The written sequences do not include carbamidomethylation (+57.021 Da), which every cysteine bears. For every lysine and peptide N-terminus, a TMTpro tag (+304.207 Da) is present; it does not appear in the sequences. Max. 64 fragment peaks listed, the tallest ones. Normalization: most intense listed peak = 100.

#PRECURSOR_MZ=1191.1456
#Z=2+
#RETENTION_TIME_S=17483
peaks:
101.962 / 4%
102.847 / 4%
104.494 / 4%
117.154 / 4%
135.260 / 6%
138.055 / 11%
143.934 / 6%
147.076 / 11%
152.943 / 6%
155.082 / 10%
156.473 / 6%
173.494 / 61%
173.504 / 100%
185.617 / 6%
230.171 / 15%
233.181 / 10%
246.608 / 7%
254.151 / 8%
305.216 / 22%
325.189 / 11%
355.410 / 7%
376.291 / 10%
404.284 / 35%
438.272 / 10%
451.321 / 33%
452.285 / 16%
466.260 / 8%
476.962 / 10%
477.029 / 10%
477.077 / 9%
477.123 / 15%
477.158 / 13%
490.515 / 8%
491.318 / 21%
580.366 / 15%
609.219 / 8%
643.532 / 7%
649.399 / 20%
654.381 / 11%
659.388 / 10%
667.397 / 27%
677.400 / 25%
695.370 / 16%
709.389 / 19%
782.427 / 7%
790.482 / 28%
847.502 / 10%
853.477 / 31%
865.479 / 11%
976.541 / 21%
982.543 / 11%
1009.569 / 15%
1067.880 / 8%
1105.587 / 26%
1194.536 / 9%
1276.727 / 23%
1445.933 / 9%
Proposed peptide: VSWLGEEPVAGVWSEK
Conf.: probable
Modified residues: only the fixed ones; Calculated monoisotopic mass: 2380.2924 Da; Precursor error: -6.6 ppm; Bond coverage: 12 of 15; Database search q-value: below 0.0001; From protein: Glutamate-rich WD repeat-containing protein 1 (Grwd1, Q810D6); Organism: Mus musculus; Order not fixed by the main ion series: P8-A10, G11-V12
What each peak is:
451.321 → y1
580.366 → y2
667.397 → y3
853.477 → y4
1009.569 → y6
1276.727 → y9
404.284 → b1
491.318 → b2
677.400 → b3
790.482 → b4
847.502 → b5
976.541 → b6
1105.587 → b7
659.388 → b3-H2O
376.291 → a1
649.399 → a3
325.189 → internal-PVAG
305.216 → tag ion

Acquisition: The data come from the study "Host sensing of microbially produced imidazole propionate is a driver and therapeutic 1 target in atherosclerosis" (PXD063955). Biological source: Mus musculus. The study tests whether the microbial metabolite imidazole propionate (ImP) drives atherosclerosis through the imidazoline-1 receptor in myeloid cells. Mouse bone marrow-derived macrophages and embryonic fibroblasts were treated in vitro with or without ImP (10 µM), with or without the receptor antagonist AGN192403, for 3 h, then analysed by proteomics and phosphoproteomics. Peptides were generated by digestion with trypsin. Peptides were fragmented with HCD and the spectra were recorded on Orbitrap Fusion.